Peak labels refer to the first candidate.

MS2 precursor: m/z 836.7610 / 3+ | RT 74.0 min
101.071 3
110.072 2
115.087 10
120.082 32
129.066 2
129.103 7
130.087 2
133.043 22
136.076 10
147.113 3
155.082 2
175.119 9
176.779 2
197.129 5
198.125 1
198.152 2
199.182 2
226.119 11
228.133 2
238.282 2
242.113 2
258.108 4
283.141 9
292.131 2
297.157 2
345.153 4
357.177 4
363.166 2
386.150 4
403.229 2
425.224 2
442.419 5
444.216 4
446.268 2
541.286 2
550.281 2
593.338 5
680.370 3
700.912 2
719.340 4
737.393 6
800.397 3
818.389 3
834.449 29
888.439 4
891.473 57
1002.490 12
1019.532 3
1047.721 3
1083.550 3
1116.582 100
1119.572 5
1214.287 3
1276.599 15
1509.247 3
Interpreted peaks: 101.07 a2 | 120.08 immonium F | 129.07 b2 | 133.04 immonium C(cam) | 155.08 GP internal | 175.12 y1 | 198.13 PQ-CO internal | 226.12 PQ internal | 228.13 VQ internal | 242.11 PGS internal | 258.11 QE internal | 283.14 PQG internal | 292.13 GFS internal | 345.15 b4-H2O | 357.18 VQE internal | 363.17 b4 | 386.15 C[+57.0215]PQ internal | 446.27 y4 | 550.28 y11-NH3 2+ | 593.34 y5 | 680.37 y6 | 719.34 b7 | 737.39 y7 | 800.40 b8-H2O | 834.45 y8 | 891.47 y9 | 1002.49 y10-NH3 | 1019.53 y10 | 1116.58 y11 | 1119.57 b11 | 1276.60 y12
Putative IDs:
1. AGFSVQEVSTLIC[+57.0215]PQGPGSFTGLR - secure, 99%
Modified residues: carbamidomethylation on C13
Chemical formula: C110H174N30O35S
Calculated mass: 2507.2479 Da
Precursor error: +5.3 ppm
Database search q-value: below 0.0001

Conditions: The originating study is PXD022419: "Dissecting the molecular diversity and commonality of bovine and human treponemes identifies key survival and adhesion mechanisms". Conditions of this sample: material: cell pellet. The digest was prepared with trypsin. Analysis was carried out on Q Exactive.